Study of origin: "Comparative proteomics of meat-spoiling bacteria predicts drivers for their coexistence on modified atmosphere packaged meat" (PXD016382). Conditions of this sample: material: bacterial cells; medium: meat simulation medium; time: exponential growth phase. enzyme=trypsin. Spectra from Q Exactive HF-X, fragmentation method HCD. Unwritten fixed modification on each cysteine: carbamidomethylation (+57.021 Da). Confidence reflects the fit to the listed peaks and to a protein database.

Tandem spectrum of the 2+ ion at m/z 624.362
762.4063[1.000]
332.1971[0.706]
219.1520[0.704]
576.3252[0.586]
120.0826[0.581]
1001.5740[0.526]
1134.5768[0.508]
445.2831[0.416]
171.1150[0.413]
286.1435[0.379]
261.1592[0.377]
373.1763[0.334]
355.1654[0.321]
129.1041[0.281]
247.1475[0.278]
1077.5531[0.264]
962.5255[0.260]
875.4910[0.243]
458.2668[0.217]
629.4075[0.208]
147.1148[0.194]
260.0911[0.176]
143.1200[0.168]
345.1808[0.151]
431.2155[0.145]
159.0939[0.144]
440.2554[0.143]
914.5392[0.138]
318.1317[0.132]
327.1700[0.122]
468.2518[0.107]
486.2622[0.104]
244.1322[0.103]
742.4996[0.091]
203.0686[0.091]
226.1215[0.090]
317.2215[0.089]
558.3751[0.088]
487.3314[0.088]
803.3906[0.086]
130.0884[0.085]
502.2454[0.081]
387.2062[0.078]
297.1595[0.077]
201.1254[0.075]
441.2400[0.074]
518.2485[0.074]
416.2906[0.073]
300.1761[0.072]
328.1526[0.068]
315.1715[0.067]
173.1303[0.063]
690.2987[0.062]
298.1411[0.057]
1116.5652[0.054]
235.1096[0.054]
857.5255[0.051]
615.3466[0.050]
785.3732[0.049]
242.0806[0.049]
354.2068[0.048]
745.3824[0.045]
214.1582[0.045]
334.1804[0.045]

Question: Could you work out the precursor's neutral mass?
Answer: It comes to 1246.709 Da, via (m/z − 1.00728) × 2.

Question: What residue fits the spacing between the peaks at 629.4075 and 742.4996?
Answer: Between the peaks lies a gap of 113.0921, matching leucine or isoleucine (L/I), for which the residue mass is 113.0841.

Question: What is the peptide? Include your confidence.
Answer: VFSGDIAAAVGLK
Chance of being right: 0.99

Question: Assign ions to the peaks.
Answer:
m/z 120.0826: imm(F)
m/z 129.1041: y1-H2O
m/z 130.0884: y1-NH3
m/z 147.1148: y1
m/z 219.1520: a2
m/z 242.0806: int(SGD-H2O)
m/z 247.1475: b2
m/z 260.0911: int(SGD)
m/z 286.1435: int(GDI)
m/z 317.2215: y3
m/z 334.1804: b3
m/z 373.1763: int(SGDI)
m/z 416.2906: y4
m/z 487.3314: y5
m/z 558.3751: y6
m/z 629.4075: y7
m/z 742.4996: y8
m/z 857.5255: y9
m/z 914.5392: y10
m/z 1001.5740: y11